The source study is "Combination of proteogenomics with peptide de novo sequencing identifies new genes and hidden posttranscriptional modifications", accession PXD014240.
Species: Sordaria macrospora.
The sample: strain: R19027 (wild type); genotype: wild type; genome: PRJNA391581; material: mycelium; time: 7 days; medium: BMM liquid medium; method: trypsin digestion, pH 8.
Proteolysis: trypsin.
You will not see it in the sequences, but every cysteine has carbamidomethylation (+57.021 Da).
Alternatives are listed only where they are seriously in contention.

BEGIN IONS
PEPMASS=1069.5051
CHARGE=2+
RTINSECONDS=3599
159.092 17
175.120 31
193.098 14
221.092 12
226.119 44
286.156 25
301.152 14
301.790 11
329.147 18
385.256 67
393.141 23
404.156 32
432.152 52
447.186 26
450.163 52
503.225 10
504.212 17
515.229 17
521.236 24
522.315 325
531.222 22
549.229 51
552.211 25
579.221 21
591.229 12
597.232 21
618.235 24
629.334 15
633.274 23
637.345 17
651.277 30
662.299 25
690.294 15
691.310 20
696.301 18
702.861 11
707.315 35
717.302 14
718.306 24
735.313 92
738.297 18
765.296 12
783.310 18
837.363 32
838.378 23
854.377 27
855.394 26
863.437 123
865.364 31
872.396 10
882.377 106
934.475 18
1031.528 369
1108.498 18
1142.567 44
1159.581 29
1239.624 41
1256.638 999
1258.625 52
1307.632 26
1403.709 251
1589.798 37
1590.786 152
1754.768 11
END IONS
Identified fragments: 159.092 [immonium W], 175.120 [y1], 193.098 [a2], 221.092 [b2], 226.119 [internal-PQ], 286.156 [internal-VW], 329.147 [internal-GGDV], 385.256 [y3], 393.141 [internal-YGGD], 432.152 [b5-H2O], 450.163 [b5], 521.236 [a6], 522.315 [y4], 531.222 [b6-H2O], 549.229 [b6], 637.345 [y5], 707.315 [a7], 717.302 [b7-H2O], 735.313 [b7], 863.437 [y7], 882.377 [b8], 934.475 [y8], 1031.528 [y9], 1142.567 [y10-NH3], 1159.581 [y10], 1239.624 [y11-NH3], 1256.638 [y11], 1403.709 [y12], 1589.798 [y13]
Suggested sequence: GYGGDVWFPQPAPEDHPLR
Assignment confidence: 99%
Modified residues: none | Calculated mass: 2137.0017 Da | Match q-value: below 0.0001 | Protein match: Formate dehydrogenase (SMACR_02657, A0A8S9A2M9) | Species: Sordaria macrospora | Observed mass: 2136.996 Da | Residues whose order the peaks leave open: G1-Y2, G3-D5, P13-E14, P17-L18